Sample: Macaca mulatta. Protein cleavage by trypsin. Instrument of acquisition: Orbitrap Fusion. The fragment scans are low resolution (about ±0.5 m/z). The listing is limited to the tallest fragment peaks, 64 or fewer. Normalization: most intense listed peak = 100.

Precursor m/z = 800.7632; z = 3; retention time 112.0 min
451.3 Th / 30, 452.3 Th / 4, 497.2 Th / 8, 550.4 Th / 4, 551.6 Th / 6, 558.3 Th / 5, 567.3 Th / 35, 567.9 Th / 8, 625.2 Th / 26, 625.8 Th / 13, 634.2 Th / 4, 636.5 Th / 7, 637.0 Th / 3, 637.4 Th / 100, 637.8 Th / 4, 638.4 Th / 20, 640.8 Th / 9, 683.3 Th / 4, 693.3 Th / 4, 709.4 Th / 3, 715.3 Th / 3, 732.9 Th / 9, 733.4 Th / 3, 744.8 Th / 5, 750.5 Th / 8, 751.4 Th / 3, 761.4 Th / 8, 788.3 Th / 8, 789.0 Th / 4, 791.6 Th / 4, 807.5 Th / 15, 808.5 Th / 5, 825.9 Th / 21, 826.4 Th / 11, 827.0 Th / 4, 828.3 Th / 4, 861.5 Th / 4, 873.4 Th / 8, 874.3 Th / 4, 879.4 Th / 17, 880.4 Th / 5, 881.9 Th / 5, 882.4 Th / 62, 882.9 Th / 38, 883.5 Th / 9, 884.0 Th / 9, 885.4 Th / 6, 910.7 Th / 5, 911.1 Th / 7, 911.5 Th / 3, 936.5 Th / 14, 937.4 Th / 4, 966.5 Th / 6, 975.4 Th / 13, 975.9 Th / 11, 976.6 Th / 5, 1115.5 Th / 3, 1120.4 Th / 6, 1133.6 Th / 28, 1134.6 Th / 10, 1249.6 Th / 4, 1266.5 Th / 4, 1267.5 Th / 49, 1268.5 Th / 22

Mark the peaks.
y1+ = 451.3 | y2+ = 637.4 | y3+ = 750.5 | y4+ = 807.5 | y7+ = 1133.6 | y7++ = 567.3 | y8++ = 640.8 | y10++ = 732.9 | y11++ = 761.4 | b3+ = 693.3 | b4+ = 879.4 | b5+ = 936.5 | b7+ = 1120.4 | b8+ = 1267.5 | b12++ = 825.9 | b13++ = 882.4 | b14++ = 975.4 | b4-H2O+ = 861.5 | b8-H2O+ = 1249.6 | b8-H2O++ = 625.2 | b13-H2O++ = 873.4 | b14-H2O++ = 966.5 | y1+ isotope = 452.3 | y3+ isotope = 751.4 | y4+ isotope = 808.5 | b4+ isotope = 880.4 | b5+ isotope = 937.4 | y7+ isotope = 1134.6 | b8+ isotope = 1268.5

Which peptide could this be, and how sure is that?
[TMTpro]-SWDWGPSFPTQGIWK[TMTpro]
Chance of being right: 0.99

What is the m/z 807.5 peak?
The ion y4+ gives the peak at m/z 807.5; it corresponds to the last 4 residues (GIWK), charge 1+.

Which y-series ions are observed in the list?
y1, y2, y3, y4, y7, y8, y10 and y11.

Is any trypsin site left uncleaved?
It has none.

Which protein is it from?
Beta-mannosidase (MANBA, A0A1D5QDB9), residues 189 to 203; the same sequence is also encoded elsewhere (other genes: 1).